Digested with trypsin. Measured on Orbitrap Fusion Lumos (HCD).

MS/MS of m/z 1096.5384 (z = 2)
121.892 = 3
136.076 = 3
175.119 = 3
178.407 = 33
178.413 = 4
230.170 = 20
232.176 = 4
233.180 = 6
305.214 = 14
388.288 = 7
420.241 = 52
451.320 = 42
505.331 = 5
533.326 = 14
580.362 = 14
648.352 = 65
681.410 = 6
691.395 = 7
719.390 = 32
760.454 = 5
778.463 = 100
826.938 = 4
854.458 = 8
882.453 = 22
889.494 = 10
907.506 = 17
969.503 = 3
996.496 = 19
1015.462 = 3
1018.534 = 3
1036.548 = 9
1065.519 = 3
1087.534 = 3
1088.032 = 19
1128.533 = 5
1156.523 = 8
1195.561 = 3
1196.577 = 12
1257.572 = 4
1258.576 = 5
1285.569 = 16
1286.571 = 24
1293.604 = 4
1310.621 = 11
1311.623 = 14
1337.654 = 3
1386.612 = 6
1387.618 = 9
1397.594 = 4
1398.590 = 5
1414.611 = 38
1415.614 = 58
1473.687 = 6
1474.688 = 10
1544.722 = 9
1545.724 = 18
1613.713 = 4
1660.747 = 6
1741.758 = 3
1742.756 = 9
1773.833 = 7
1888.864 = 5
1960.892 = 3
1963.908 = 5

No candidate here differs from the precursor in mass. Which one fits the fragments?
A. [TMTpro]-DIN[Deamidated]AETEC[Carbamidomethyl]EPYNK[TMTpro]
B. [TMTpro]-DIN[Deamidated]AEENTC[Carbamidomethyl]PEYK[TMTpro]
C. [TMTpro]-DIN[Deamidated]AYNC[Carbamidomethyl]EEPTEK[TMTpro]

[TMTpro]-DIN[Deamidated]AYNC[Carbamidomethyl]EEPTEK[TMTpro], listed as C.

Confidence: 99%
Fragment assignments:
136.076,imm(Y)
305.214,intact tag
420.241,b1
451.320,y1
505.331,a2
533.326,b2
580.362,y2
648.352,b3
681.410,y3
691.395,a4
719.390,b4
760.454,y4-H2O
778.463,y4
854.458,a5
882.453,b5
889.494,y5-H2O
907.506,y5
996.496,b6
1018.534,y6-H2O
1036.548,y6
1087.534,precursor-H2O(2+)
1088.032,precursor-NH3(2+)
1128.533,a7
1156.523,b7
1196.577,y7
1257.572,a8
1258.576,a8 iso1
1285.569,b8
1286.571,b8 iso1
1293.604,y8-NH3
1310.621,y8
1311.623,y8 iso1
1386.612,a9
1387.618,a9 iso1
1397.594,b9-NH3
1398.590,b9-NH3 iso1
1414.611,b9
1415.614,b9 iso1
1473.687,y9
1544.722,y10
1741.758,b12